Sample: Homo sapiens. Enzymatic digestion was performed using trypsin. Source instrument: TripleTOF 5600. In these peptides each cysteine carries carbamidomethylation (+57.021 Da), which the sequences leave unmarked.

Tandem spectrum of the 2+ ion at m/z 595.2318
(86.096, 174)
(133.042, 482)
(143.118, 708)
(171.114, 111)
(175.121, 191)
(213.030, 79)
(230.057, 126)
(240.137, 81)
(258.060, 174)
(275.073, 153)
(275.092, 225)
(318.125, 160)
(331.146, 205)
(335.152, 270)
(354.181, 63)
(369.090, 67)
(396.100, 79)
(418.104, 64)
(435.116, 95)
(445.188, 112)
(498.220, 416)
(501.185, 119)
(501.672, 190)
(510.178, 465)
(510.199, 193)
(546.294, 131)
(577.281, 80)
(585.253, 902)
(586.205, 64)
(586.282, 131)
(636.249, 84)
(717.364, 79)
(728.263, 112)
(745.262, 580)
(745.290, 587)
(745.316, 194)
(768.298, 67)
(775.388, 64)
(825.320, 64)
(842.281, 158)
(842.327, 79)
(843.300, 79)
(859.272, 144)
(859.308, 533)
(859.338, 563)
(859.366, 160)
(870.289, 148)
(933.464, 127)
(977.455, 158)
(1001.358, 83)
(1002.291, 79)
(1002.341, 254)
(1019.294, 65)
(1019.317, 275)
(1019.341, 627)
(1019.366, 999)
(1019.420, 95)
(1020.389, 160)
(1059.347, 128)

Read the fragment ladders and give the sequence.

The 2+ precursor at m/z 595.2318 corresponds to a neutral mass of 1188.449 Da.

y ladder as read from the C-terminus, with water plus a proton (19.018) as the base:
y1 175.121: +156.103 = R
y2 335.152: +160.031 = C(+57.02)
y3 498.220: +163.068 = Y
y4 585.253: +87.033 = S
y6 859.308: +274.055 = a gap that may be C(+57.02) + N (this step gives no order)
y7 1019.341: +160.033 = C(+57.02)
Step from the final y ion to the whole peptide (MH+): 170.12 = a gap that may be A + V, or G + L/I (this step gives no order)

b-ion series, N-terminus onward, starting at 1.007 (a proton):
b2 171.114: +170.107 = a gap that may be A + V, or G + L/I (this step gives no order)
b3 331.146: +160.032 = C(+57.02)
b4 445.188: +114.042 = N

The complement of y 585.253 lies 160.02 from b 445.188: C(+57.02)

From these steps alone: {170.107}CNCSYCR.

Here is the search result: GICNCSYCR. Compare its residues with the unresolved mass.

GI weighs 170.106, for the gap of 170.107.
Its calculated mass is 1188.447 Da, and the precursor gives 1188.449.

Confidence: 99%
Peak annotations:
mz,ion
86.096,L/I immonium
133.042,C(cam) immonium
143.118,a2
171.114,b2
175.121,y1
318.125,y2-NH3
331.146,b3
335.152,y2
435.116,CNC internal
445.188,b4
498.220,y3
501.185,y7-H2O++
501.672,y7-NH3++
510.178,y7++
585.253,y4
728.263,y5-NH3
745.262,y5
842.281,y6-NH3
859.308,y6
1001.358,y7-H2O
1002.341,y7-NH3
1019.341,y7